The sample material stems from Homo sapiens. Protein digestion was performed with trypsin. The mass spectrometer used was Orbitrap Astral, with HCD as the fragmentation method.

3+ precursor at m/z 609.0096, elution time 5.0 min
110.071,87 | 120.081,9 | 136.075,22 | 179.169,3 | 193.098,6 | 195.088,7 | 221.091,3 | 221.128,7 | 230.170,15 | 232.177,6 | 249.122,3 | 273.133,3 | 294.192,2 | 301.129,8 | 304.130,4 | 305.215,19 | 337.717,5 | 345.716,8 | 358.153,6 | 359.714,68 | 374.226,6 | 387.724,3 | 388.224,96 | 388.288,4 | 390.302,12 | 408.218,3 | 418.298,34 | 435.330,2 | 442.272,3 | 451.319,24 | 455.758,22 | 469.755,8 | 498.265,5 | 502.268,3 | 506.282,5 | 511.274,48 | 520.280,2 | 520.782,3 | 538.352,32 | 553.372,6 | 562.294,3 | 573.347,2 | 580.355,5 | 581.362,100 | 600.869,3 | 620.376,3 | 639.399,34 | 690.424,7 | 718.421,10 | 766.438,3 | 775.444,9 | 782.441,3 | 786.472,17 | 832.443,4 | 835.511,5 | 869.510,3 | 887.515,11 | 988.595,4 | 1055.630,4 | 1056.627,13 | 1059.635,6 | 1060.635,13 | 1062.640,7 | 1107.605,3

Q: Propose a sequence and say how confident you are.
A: [TMTpro]-IYHGYTFTSK[TMTpro]
Assignment confidence: 99%

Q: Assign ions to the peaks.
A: {"451.319": "y1", "538.352": "y2", "639.399": "y3", "786.472": "y4", "887.515": "y5", "1107.605": "y7", "418.298": "b1", "581.362": "b2", "718.421": "b3", "359.714": "b3++", "775.444": "b4", "388.224": "b4++", "469.755": "b5++", "520.280": "b6++", "869.510": "y5-H2O", "511.274": "b6-H2O++", "390.302": "a1", "553.372": "a2", "690.424": "a3", "193.098": "internal GY-CO", "195.088": "internal HG", "221.091": "internal GY", "221.128": "internal TF-CO", "249.122": "internal TF", "273.133": "internal YH-CO", "301.129": "internal YH", "358.153": "internal YHG", "110.071": "immonium H", "120.081": "immonium F", "136.075": "immonium Y", "305.215": "whole tag", "520.782": "b6++ M+1"}

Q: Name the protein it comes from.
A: 1-phosphatidylinositol 4,5-bisphosphate phosphodiesterase delta-1 (PLCD1, P51178), residues 354 to 363.